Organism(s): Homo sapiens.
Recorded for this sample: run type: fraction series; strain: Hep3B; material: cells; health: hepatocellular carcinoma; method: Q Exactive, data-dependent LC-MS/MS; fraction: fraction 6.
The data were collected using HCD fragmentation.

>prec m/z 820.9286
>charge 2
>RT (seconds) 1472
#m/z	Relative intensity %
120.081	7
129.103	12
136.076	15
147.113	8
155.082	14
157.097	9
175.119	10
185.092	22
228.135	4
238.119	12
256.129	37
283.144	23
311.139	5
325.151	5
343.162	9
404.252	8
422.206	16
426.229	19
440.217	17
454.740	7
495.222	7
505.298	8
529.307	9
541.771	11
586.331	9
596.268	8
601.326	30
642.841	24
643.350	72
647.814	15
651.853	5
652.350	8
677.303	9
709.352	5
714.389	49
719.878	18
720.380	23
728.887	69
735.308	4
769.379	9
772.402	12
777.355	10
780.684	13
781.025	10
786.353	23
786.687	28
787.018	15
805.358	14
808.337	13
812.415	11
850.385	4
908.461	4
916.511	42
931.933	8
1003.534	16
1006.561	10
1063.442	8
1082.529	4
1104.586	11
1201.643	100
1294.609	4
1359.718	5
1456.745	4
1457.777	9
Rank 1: PSPGTPTSPSNLTSGLK
Chance of being right: 99%
Monoisotopic mass: 1639.8417 Da
Intensity explained: 52%
From protein: Regulation of nuclear pre-mRNA domain-containing protein 2 (RPRD2, Q5VT52)
Protein positions: 478-494
Species: Homo sapiens
Measured neutral mass: 1639.843 Da
Stretches of unproven order: P9-L12, S14-L16
Labelled peaks: 147.113 -> y1, 404.252 -> y4, 505.298 -> y5, 916.511 -> y9, 1003.534 -> y10, 1104.586 -> y11, 1201.643 -> y12, 601.326 -> y12²⁺, 651.853 -> y13²⁺, 1359.718 -> y14, 728.887 -> y15²⁺, 772.402 -> y16²⁺, 185.092 -> b2, 440.217 -> b5, 129.103 -> y1-H2O, 642.841 -> y13-H2O²⁺, 719.878 -> y15-H2O²⁺, 720.380 -> y15-NH3²⁺, 422.206 -> b5-H2O, 157.097 -> a2, 812.415 -> precursor-NH3²⁺, 155.082 -> internal PG, 228.135 -> internal NL, 238.119 -> internal PGT-H2O, 256.129 -> internal PGT, 343.162 -> internal SPGT